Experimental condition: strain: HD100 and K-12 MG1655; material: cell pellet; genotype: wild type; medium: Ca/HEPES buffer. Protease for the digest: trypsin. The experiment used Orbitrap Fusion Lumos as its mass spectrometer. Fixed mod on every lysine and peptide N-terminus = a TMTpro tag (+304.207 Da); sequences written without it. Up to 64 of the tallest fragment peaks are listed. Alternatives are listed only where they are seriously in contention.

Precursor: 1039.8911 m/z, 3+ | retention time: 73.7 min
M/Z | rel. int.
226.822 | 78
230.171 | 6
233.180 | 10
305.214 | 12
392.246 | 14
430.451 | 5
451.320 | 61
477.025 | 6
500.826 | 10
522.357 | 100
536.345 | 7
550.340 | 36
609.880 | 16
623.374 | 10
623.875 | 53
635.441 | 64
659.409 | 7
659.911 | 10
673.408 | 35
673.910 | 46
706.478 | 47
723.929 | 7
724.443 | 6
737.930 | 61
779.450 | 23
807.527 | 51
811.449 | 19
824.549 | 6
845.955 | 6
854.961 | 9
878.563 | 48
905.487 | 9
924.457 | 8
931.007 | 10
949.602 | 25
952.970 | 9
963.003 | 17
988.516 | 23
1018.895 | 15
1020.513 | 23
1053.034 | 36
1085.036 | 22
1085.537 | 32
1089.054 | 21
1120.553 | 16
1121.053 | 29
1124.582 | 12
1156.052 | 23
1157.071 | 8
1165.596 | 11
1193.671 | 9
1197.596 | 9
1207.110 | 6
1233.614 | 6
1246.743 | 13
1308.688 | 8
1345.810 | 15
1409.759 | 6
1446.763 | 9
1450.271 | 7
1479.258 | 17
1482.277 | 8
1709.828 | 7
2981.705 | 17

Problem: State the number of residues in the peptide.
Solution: Number of residues: 21.

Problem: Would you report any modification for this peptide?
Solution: The answer is yes: oxidation on M9.

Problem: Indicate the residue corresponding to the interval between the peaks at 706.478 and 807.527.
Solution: The gap comes to 101.049. The residue that fits is threonine (T), residue mass 101.048.

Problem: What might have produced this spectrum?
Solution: SKGFAFVEM(ox)STDDEAATAIAK [99%]

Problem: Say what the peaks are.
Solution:
y1+: 451.32
y2+: 522.36
y3+: 635.44
y4+: 706.48
y5+: 807.53
y6+: 878.56
y7+: 949.60
y9+: 1193.67
y10+: 1308.69
b1+: 392.25
b2+: 824.55
b5++: 550.34
b6+: 1246.74
b6++: 623.88
b7+: 1345.81
b7++: 673.41
b8++: 737.93
b9++: 811.45
b10++: 854.96
b11++: 905.49
b12++: 963.00
b13++: 1020.51
b14++: 1085.04
b15++: 1120.55
b10-H2O++: 845.96
b17-H2O++: 1197.60
whole tag: 305.21
b7++ iso1: 673.91
b14++ iso1: 1085.54
b15++ iso1: 1121.05

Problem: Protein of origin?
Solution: Putative RNA-binding protein (rbpA, Q6MN64), residues 43 to 63.